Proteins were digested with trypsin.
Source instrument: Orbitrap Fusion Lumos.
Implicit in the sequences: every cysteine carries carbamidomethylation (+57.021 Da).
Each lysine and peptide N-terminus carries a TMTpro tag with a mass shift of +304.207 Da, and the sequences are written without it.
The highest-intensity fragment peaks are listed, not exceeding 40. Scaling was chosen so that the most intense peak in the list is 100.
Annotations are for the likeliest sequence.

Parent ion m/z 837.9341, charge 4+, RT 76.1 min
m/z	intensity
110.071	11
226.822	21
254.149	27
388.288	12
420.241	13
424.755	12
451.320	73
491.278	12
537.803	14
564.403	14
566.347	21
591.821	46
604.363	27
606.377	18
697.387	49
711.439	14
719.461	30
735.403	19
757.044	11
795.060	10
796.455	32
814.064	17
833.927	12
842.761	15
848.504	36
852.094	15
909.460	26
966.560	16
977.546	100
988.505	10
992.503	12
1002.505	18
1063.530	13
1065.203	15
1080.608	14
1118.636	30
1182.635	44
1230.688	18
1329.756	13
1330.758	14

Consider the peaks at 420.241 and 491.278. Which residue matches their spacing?
With a residue mass of 71.037, alanine (A) matches the gap of 71.037.

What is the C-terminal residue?
K, lysine.

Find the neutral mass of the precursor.
3347.707 Da, obtained as 4 × (m/z − 1.00728).

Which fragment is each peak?
451.320 (y1); 566.347 (y2); 697.387 (y3); 796.455 (y4); 966.560 (y6); 1080.608 (y7); 420.241 (b1); 491.278 (b2); 604.363 (b3); 735.403 (b4); 992.503 (b6); 909.460 (b10^2); 1002.505 (b11^2); 757.044 (b13^3); 795.060 (b14^3); 814.064 (b15^3); 110.071 (H immonium)

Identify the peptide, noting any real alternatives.
1) DALMQEYDDKWHQNGLVMDK: 99%
Looks chimeric with: LTSIEEPVGVPSATDM[Oxidation]IK [z=3] - 564.403 (y2); 606.377 (b3); 711.439 (y3); 719.461 (b4); 848.504 (b5); 977.546 (b6); 1182.635 (y8); 1230.688 (b9); 1329.756 (b10)